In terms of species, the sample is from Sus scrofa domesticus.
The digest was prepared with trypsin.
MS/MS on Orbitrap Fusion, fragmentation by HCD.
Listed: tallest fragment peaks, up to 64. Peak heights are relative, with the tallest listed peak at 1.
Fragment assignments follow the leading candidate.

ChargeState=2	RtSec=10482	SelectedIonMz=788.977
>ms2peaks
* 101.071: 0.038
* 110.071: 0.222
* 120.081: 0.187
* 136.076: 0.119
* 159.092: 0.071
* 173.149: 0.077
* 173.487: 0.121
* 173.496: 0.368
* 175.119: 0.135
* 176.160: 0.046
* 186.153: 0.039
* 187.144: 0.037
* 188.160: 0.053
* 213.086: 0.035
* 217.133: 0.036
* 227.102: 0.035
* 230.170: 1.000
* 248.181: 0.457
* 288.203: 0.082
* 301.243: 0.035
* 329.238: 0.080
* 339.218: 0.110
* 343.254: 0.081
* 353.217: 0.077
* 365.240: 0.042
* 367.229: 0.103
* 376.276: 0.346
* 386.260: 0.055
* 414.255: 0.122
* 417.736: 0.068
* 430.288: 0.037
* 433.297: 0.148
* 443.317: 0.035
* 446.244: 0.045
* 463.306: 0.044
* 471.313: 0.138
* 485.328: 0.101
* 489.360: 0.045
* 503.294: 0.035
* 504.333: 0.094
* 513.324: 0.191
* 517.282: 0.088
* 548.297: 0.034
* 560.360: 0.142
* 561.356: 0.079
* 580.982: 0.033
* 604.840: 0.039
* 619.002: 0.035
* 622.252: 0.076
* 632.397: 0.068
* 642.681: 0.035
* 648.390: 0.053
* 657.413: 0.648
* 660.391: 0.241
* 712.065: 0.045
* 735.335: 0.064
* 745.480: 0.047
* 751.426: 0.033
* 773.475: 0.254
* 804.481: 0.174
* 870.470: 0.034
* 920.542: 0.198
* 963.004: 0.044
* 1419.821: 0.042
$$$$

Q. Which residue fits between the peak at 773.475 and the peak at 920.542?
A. The observed gap, 147.067, agrees with the residue mass of phenylalanine (F), 147.068.

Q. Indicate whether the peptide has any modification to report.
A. Yes, this peptide carries a TMT 6/10/11-plex tag on the N-terminus and a TMT 6/10/11-plex tag on K10.

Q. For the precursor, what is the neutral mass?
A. 1575.939 Da. Working: subtract the proton mass 1.00728 from the m/z, then multiply by 2.

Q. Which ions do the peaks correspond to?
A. tag ion 230.170; y(4) 657.413; y(1) 376.276; b(5) 773.475; b(4) 660.391; b(6) 920.542; b(3) 513.324; Imm-F 120.081; y(5) 804.481; y(3) 560.360; b(2) 414.255; a(3) 485.328; a(4) 632.397; a(2) 386.260; a(5) 745.480; y(2) 463.306

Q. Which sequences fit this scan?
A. [TMT6plex]-PSVFIFPPSK[TMT6plex]
Chance of being right: 99%

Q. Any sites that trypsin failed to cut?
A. There are none.

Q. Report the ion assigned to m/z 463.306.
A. At m/z 463.306: y(2), corresponding to the last 2 residues (SK), charge 1+.

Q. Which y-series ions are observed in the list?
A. y1, y2, y3, y4 and y5.